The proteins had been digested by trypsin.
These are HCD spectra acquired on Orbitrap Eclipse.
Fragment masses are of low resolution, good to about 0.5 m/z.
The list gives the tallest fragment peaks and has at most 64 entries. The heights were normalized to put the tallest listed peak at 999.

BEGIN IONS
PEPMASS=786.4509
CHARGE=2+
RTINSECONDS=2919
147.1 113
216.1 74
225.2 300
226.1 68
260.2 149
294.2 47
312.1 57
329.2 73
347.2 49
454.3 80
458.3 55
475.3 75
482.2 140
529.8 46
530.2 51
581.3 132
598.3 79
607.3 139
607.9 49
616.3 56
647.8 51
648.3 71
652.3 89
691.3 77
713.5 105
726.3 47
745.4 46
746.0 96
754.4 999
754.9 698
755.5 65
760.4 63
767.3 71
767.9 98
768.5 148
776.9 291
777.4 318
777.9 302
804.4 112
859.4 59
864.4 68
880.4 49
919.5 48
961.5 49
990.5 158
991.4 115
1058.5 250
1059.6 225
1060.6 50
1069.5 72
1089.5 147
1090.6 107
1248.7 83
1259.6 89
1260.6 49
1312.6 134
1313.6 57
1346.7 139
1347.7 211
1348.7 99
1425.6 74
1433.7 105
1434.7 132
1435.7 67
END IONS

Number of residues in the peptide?
It contains 14 residues.

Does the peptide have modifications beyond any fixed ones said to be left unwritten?
Yes, the peptide has oxidation on M3.

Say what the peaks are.
777.4,parent-H2O^2+
225.2,b2-H2O
260.2,y2
607.3,b11^2+
1312.6,b12
147.1,y1
713.5,y7
475.3,a4
1425.6,b13
1069.5,b9
760.4,b6
859.4,b7
1313.6,b12 isotope
616.3,y6

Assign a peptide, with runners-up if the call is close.
NQM(+15.99)ITRVPLGSVIK
Chance of being right: 99%
Could also be: none in contention